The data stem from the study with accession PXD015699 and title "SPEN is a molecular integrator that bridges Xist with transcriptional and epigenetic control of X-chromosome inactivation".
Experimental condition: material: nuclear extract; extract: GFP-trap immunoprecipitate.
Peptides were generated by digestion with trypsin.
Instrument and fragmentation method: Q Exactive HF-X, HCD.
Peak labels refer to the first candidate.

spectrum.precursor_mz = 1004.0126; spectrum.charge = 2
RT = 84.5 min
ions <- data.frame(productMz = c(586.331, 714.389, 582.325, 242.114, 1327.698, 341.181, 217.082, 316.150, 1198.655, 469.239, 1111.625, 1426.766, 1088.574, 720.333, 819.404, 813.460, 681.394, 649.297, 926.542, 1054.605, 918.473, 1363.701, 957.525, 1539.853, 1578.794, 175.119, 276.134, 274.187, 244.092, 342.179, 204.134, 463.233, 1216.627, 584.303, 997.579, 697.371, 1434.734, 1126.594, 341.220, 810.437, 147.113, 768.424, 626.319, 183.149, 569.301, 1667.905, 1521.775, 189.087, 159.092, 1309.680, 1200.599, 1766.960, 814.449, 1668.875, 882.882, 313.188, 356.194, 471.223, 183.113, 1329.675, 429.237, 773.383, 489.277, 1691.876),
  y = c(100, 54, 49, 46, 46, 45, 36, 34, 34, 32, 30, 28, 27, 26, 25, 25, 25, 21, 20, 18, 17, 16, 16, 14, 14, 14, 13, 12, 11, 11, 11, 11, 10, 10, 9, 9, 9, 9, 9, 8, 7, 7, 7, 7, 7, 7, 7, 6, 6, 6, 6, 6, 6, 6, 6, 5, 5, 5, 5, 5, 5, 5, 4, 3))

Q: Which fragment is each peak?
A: y1+ at 147.113 | a2+ at 189.087 | y2+ at 204.134 | b2+ at 217.082 | b3+ at 316.150 | b4+ at 429.237 | y5+ at 463.233 | b7-H2O+ at 626.319 | y7+ at 649.297 | y8+ at 720.333 | b8-H2O+ at 773.383 | y9+ at 819.404 | y10+ at 918.473 | y12+ at 1088.574 | y13+ at 1216.627 | y14+ at 1363.701 | y15+ at 1434.734 | y16+ at 1521.775 | y17+ at 1578.794 | y18+ at 1691.876

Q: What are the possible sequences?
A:
1. SEVLGSAFQGLVVAGECGVGK: 0.99

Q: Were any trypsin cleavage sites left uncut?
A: Zero missed sites.

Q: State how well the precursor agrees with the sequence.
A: m/z (calc) = 1004.0144; error = -1.8 ppm.

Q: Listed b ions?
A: b2, b3 and b4.

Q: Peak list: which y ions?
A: y1, y2, y5, y7, y8, y9, y10, y12, y13, y14, y15, y16, y17 and y18.